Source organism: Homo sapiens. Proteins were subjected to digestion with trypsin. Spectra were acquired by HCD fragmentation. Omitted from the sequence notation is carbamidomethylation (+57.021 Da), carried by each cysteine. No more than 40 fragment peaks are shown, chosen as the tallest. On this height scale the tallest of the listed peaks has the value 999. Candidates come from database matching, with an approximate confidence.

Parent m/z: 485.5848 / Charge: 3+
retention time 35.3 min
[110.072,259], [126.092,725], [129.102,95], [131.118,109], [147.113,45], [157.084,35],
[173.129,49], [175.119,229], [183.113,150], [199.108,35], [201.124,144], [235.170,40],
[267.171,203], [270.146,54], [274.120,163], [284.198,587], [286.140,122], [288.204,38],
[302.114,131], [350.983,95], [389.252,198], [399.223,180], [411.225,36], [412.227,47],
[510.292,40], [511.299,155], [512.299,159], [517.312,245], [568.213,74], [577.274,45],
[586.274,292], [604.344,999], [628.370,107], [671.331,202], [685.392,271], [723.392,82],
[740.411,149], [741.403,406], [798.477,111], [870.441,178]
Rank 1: [+42.0106]-LKDWEHSQTLR [0.90]; or LK[+42.0106]DWEHSQTLR [0.10]
Localization is not certain.
Chemical formula: C64H99N19O20; Error: +0.8 ppm; Protein: Macrophage scavenger receptor types I and II (MSR1, P21757); Protein's organism: Homo sapiens
Assigned peaks, taking the likeliest candidate:
immonium H: 110.072
y1+: 175.119
b2-NH3+: 267.171
int(DW-CO): 274.120
b2+: 284.198
y2+: 288.204
int(DW): 302.114
y3+: 389.252
b3+: 399.223
y4+: 517.312
int(DWEH): 568.213
y9-H2O++: 577.274
y5+: 604.344
y6-H2O+: 723.392
y6+: 741.403
y7+: 870.441